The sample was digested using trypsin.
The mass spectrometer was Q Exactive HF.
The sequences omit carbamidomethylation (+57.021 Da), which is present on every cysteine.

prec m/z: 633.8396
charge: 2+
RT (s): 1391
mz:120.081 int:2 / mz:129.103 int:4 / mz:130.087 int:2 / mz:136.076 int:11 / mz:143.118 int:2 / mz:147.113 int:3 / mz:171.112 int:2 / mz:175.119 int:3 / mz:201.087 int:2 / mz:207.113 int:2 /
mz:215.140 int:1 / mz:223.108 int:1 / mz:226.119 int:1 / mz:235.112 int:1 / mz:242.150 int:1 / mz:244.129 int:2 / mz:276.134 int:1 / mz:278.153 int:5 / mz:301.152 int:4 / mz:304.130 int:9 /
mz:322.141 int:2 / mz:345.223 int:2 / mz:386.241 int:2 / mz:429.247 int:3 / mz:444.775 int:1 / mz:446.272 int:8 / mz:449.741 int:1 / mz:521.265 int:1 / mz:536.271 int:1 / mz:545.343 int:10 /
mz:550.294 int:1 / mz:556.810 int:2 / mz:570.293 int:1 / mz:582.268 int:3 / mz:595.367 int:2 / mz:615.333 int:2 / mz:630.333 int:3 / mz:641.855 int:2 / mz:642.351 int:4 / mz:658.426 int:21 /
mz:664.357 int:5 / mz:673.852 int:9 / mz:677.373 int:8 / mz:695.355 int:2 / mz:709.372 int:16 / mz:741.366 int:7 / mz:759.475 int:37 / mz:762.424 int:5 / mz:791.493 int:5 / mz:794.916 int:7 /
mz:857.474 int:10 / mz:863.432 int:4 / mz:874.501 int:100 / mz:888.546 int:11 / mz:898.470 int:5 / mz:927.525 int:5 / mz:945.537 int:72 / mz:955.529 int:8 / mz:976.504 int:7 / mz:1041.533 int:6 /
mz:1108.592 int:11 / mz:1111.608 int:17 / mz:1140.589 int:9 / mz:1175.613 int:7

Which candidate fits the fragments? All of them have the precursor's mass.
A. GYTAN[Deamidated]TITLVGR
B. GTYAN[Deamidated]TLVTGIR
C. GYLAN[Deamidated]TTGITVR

GTYAN[Deamidated]TLVTGIR, candidate B.

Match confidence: near certain
Fragment annotation:
136.076  immonium Y
143.118  internal GI-CO
171.112  internal GI
175.119  y1
215.140  internal TL
304.130  b3-H2O
322.141  b3
345.223  y3
429.247  y4-NH3
446.272  y4
545.343  y5
658.426  y6
759.475  y7
857.474  y8-NH3
874.501  y8
927.525  y9-H2O
945.537  y9
1108.592  y10